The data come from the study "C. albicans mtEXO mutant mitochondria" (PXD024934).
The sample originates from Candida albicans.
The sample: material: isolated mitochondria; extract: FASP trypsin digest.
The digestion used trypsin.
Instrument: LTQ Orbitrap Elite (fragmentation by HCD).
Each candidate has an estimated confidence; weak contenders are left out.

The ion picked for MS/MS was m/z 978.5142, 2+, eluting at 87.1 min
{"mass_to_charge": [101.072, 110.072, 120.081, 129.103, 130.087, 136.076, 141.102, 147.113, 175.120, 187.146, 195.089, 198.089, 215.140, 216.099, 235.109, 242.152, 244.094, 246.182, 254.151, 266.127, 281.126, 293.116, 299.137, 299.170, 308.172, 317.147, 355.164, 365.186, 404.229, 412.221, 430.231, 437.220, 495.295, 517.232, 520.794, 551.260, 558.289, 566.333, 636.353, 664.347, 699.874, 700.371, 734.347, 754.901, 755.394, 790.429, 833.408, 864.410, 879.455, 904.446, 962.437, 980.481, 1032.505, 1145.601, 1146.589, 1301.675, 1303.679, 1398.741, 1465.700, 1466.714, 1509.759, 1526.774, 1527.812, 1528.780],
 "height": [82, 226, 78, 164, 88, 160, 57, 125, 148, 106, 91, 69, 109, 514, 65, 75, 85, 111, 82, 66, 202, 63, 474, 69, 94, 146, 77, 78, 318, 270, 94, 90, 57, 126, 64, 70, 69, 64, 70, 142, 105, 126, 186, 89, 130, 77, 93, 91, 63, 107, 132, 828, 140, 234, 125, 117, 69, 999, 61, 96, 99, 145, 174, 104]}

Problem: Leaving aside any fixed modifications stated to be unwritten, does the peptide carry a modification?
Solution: Negative.

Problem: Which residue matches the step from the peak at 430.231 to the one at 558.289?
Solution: Observed difference: 128.058. Matching residue: glutamine (Q). Residue mass: 128.059.

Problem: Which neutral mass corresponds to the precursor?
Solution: The expression (m/z − 1.00728) × 2 evaluates to 1955.014 Da.

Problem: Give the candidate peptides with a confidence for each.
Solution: NTTIQPGVLQAVTNDGATR [99%]

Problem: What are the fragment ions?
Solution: immonium Q 101.072, y1 175.120, int. TI-CO 187.146, b2-H2O 198.089, int. TI 215.140, b2 216.099, int. IQ 242.152, int. DGA 244.094, int. PGV 254.151, b3-H2O 299.137, int. QAV 299.170, b3 317.147, y4 404.229, b4-H2O 412.221, b4 430.231, int. PGVLQ 495.295, b5 558.289, int. PGVLQA 566.333, y14++ 699.874, y14++ M+1 700.371, y7 734.347, y15-H2O++ 754.901, y15-NH3++ 755.394, y8 833.408, y9 904.446, y10 1032.505, y11 1145.601, y13 1301.675, y14 1398.741, y15-NH3 1509.759, y15 1526.774

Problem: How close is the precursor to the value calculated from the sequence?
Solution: With a calculated m/z of 978.5109, the error comes to +3.4 ppm.